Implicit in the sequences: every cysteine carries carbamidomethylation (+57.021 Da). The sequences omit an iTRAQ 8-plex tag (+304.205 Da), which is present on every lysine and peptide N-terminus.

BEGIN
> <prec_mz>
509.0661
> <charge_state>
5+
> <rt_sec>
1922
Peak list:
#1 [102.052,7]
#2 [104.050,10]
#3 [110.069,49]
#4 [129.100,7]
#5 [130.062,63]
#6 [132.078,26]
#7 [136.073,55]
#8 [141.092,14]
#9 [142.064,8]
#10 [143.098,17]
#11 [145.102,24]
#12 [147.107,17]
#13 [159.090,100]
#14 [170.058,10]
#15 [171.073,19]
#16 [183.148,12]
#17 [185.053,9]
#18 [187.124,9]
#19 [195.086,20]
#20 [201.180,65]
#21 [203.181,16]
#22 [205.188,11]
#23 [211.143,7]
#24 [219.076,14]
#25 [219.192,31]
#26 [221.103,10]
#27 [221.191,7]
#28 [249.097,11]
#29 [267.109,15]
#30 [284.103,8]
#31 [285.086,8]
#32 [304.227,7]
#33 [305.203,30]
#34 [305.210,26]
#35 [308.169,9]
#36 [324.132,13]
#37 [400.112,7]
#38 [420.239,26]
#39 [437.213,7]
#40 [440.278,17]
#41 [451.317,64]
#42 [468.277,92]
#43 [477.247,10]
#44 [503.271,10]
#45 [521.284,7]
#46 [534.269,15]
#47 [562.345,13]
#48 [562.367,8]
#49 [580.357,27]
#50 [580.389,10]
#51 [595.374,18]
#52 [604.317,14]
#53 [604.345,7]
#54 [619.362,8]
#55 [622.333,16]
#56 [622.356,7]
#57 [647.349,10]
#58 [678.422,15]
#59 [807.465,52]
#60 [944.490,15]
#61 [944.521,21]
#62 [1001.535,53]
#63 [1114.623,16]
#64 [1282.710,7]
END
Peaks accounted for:
110.069 → imm. H
136.073 → imm. Y
159.090 → imm. W
183.148 → int. PI-CO
195.086 → int. HG
211.143 → int. PI
249.097 → int. EH-H2O
267.109 → int. EH
324.132 → int. EHG
437.213 → int. IEHG
440.278 → a1
451.317 → y1
468.277 → b1
477.247 → int. PIEH
534.269 → int. PIEHG
562.345 → y2-H2O
580.357 → y2
647.349 → int. PIEHGI
678.422 → b3
807.465 → b4
944.521 → b5
1001.535 → b6
1114.623 → b7
1282.710 → b9-H2O
Likeliest peptide: YPIEHGIVSNWDDMEK (confident, 99%)
Mods: only the fixed ones; Precursor mass error: +4.3 ppm; Backbone bonds with an ion: 8 of 15; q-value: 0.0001; Precursor neutral mass: 2540.294 Da; Residues the ladder does not order: P2-I3, V8-M14

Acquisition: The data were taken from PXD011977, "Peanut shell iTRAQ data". Sampled organism(s): Arachis hypogaea. Experimental condition: run type: fraction series; material: shell; extract: high-pH reversed-phase peptide fraction; itraq channels: mixed treatment conditions. Digestion of the proteins employed trypsin. Note that the instrument was TripleTOF 5600.